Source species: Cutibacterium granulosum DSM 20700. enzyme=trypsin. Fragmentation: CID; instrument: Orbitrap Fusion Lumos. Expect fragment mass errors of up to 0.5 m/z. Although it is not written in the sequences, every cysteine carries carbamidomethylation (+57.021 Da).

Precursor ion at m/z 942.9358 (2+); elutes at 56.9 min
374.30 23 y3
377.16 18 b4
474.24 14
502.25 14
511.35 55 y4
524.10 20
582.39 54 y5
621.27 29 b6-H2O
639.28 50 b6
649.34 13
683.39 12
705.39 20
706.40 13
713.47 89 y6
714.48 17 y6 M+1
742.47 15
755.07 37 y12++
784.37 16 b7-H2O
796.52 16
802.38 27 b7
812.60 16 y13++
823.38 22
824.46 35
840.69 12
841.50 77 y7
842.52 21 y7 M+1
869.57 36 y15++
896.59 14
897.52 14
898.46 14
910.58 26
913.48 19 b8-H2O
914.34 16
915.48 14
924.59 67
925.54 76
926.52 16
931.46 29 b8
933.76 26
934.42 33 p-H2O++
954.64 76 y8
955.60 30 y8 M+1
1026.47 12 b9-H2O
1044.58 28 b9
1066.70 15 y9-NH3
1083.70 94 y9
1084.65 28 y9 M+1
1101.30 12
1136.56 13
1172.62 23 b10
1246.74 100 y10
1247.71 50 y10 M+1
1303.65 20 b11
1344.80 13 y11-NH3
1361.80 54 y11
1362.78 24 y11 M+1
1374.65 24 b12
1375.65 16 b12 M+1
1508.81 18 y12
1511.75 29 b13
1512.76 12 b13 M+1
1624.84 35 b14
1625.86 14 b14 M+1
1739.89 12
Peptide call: FGGDFDYELQMAHLNK
Est. probability: 99%
Modifications: none | Molecular formula: C85H121N21O26S | Monoisotopic mass: 1883.8512 Da | Precursor mass error: +3.1 ppm | Explained intensity: 72% | Backbone bonds with an ion: 13 of 15 | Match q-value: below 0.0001 | Protein: Phosphopantetheine adenylyltransferase (coaD, U1F8X6) | Taxon: Cutibacterium granulosum | Order taken from the database: N15-K16